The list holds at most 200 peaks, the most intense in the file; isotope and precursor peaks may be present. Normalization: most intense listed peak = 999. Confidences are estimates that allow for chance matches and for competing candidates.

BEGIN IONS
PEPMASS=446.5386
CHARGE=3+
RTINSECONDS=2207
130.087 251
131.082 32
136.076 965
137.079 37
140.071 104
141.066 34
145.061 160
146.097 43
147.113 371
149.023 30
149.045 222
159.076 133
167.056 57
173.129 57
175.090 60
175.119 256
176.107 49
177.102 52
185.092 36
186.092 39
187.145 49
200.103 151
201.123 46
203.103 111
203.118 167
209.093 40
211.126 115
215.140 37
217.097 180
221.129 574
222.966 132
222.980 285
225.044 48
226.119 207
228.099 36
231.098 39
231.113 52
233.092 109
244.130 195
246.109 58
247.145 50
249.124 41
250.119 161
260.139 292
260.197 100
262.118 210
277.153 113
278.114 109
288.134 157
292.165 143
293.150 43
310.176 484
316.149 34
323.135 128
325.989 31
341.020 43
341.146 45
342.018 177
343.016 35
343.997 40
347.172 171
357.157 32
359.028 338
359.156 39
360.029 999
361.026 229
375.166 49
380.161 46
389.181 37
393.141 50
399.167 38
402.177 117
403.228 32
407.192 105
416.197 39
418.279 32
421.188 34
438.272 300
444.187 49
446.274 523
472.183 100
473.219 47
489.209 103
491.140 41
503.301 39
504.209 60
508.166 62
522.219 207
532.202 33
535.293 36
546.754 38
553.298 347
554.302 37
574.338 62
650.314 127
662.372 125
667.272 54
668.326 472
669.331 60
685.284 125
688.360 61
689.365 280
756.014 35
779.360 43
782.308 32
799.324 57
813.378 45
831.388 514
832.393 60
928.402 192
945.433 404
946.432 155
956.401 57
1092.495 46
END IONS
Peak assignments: 147.113: y1; 310.176: y2; 438.272: y3; 553.298: y4; 277.153: y4²⁺; 668.326: y5; 831.388: y6; 416.197: y6²⁺; 945.433: y7; 473.219: y7²⁺; 1092.495: y8; 546.754: y8²⁺; 145.061: b2; 246.109: b3; 130.087: y1-NH3; 292.165: y2-H2O; 293.150: y2-NH3; 211.126: y3-NH3²⁺; 535.293: y4-H2O; 650.314: y5-H2O; 813.378: y6-H2O; 407.192: y6-H2O²⁺; 928.402: y7-NH3; 228.099: b3-H2O; 375.166: b4-H2O; 489.209: b5-H2O; 359.156: internal DDK; 393.141: internal NYD; 508.166: internal NYDD; 522.219: internal YDDK; 136.076: imm Y; 137.079: imm Y iso1; 554.302: y4 iso1; 669.331: y5 iso1; 832.393: y6 iso1; 946.432: y7 iso1
Peptide call: SGTFNYDDKYK [99%]
Monoisotopic mass: 1336.5935 Da
Mass error: +0.3 ppm
Bonds covered: 9 of 10
Protein: UPF0548 protein At2g17695 family (KK1_001232, A0A151SJR5)
Residues: 21-31
Measured neutral mass: 1336.594 Da

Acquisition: The sample comes from Cajanus cajan. Experimental condition: material: leaf. Digestion of the proteins employed trypsin. The mass spectrometer was Q Exactive HF.